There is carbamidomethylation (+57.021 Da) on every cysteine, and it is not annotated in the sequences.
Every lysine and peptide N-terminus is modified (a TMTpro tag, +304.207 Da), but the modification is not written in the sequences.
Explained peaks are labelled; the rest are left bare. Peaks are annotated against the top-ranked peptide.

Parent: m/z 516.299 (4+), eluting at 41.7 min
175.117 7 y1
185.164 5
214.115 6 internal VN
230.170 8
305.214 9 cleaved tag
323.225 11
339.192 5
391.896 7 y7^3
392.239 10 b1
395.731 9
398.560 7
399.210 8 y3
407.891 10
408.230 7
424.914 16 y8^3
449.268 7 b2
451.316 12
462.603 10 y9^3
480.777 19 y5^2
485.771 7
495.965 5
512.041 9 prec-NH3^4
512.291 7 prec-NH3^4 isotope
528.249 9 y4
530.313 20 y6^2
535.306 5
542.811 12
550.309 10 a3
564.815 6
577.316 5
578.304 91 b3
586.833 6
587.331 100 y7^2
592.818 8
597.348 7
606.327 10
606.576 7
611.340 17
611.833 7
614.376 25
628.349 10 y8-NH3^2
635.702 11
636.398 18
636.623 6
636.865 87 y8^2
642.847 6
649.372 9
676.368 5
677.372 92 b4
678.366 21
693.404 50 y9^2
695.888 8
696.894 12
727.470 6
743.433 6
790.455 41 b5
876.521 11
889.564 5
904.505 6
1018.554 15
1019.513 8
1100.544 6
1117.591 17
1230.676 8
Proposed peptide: SGEVLVNVKEHSR
How sure: secure, 99%
Explained intensity: 62%
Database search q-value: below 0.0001
Residues the ladder does not order: H11-S12

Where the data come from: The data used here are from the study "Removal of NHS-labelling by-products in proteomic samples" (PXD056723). The study's record names Homo sapiens and Bos taurus. Sample details: strain: Expi293; material: cell line tryptic peptides; treatment: Tris quench. Cleavage enzyme: trypsin. The mass spectrometer used was Orbitrap Ascend, with HCD as the fragmentation method.